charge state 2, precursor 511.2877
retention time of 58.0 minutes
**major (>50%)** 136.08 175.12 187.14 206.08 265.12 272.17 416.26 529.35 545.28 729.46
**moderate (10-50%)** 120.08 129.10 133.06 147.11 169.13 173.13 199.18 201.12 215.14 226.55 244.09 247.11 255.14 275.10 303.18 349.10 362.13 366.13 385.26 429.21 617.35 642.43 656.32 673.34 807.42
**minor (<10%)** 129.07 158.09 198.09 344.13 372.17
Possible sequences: {"EYSLILQR": "secure"}
Modified residues: none
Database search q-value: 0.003
Measured neutral mass: 1020.561 Da
Specificity: one end was not made by the enzyme
Identified fragments: [(136.08, "Imm-Y"), (158.09, "y1-NH3"), (175.12, "y1"), (265.12, "a2"), (275.10, "b2-H2O"), (303.18, "y2"), (362.13, "b3-H2O"), (416.26, "y3"), (529.35, "y4"), (642.43, "y5"), (729.46, "y6")]

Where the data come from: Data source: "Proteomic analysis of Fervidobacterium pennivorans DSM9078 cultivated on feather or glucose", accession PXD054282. The sample comes from Fervidobacterium pennivorans DSM 9078. Experimental condition: strain: DSM 9078; genome: CP003260. The sample was digested using trypsin. These spectra were measured on Orbitrap Exploris 480.